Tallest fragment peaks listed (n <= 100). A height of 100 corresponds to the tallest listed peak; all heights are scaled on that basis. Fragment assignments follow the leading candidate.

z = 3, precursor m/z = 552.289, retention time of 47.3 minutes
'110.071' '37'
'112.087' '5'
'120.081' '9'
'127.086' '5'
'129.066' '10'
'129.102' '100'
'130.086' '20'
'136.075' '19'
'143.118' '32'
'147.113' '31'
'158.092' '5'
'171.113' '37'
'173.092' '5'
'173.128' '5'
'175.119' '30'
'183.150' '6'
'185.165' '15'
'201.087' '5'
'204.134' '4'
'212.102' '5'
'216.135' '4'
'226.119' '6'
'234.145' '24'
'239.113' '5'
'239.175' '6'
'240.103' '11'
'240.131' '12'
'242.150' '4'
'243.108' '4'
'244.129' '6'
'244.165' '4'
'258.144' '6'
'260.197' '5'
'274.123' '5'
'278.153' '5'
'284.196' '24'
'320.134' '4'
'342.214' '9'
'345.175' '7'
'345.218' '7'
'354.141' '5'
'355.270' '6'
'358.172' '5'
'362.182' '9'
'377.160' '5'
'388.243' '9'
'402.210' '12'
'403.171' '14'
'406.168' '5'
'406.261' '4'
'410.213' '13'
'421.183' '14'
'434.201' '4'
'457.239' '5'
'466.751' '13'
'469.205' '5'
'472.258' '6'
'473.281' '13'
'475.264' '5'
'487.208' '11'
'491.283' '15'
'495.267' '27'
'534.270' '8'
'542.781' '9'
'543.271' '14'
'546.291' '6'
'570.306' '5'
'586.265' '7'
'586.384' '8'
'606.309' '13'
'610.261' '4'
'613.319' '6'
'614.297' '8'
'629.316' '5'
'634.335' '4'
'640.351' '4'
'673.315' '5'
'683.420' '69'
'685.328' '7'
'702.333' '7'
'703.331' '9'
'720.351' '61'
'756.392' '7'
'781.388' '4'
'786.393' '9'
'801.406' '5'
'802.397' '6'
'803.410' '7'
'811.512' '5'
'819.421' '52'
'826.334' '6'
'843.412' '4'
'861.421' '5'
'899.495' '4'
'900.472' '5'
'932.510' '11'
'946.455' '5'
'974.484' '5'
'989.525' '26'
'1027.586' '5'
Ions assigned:
  112.087 immonium R-NH3
  158.092 y1-NH3
  175.119 y1
  239.113 b2-H2O
  342.214 y6 2+
  354.141 b3-NH3
  406.261 y7 2+
  473.281 y4
  546.291 precursor-H2O 3+
  570.306 y10-NH3 2+
  610.261 b5-H2O
  634.335 y11-NH3 2+
  683.420 y6
  811.512 y7
  826.334 b7-H2O
  1027.586 y9
ID: QQNQESEKPLQVAR 0.90
Intensity explained: 15%
Backbone bonds with an ion: 5 of 13
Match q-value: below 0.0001
Measured neutral mass: 1653.845 Da

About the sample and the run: The sample was taken from Mus musculus. Cleavage enzyme: trypsin. The measurements used Orbitrap Exploris 480 as the mass spectrometer and HCD for fragmentation.